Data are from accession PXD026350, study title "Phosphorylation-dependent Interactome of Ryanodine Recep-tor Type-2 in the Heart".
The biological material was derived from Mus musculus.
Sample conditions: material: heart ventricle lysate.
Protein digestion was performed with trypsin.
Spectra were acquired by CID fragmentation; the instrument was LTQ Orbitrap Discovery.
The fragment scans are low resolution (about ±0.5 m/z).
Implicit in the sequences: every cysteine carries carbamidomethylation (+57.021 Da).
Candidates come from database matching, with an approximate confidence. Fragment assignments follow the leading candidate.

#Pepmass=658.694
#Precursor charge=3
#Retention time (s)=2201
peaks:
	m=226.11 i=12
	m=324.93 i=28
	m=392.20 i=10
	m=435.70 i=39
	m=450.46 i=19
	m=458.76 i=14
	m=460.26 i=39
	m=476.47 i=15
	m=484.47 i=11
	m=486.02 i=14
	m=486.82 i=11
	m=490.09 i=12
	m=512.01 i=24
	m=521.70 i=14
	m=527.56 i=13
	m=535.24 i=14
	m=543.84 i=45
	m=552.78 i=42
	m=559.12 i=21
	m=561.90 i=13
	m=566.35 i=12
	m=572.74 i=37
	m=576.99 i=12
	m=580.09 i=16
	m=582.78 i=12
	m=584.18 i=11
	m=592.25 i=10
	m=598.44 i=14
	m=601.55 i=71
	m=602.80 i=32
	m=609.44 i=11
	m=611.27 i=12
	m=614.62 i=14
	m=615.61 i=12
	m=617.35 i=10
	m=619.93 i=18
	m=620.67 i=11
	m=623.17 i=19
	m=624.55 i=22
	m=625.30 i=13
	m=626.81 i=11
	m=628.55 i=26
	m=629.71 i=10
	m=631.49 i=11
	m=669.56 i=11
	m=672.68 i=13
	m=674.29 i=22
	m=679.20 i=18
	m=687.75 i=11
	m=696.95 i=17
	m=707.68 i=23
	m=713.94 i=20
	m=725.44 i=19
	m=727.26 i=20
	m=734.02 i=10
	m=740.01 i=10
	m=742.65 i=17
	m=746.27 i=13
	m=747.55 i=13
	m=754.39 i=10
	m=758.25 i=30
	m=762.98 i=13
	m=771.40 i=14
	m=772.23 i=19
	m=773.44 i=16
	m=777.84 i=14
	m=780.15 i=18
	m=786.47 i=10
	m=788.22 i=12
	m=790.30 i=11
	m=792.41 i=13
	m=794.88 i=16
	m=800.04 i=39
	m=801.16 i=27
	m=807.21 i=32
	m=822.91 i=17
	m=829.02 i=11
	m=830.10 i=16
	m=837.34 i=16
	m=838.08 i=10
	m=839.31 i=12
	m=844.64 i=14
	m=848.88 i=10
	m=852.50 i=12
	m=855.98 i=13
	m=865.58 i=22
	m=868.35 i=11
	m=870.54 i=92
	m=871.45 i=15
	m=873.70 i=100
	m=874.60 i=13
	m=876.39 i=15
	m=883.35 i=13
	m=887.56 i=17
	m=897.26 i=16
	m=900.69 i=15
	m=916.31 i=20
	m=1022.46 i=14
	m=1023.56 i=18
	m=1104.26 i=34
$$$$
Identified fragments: y4 460.26 | y5 +V 559.12 | y8 +PTL 870.54 | y8++ 435.70 | y14++ 727.26 | b8 916.31 | b8++ 458.76 | b10 +ST 1104.26 | b10++ 552.78 | b11++ +P 601.55 | b10-H2O++ 543.84 | y8 M+1 871.45
Top hit: YTQKAPQVSTPTLVE(me)AAR 0.85 / another sequence or form 0.15
Modifications: methylation on E15
Elemental formula: C87H144N24O28
Theoretical neutral mass: 1973.0582 Da
Explained intensity: 24%
Bond coverage: 6 of 17
Organism: Mus musculus
Neutral mass: 1973.060 Da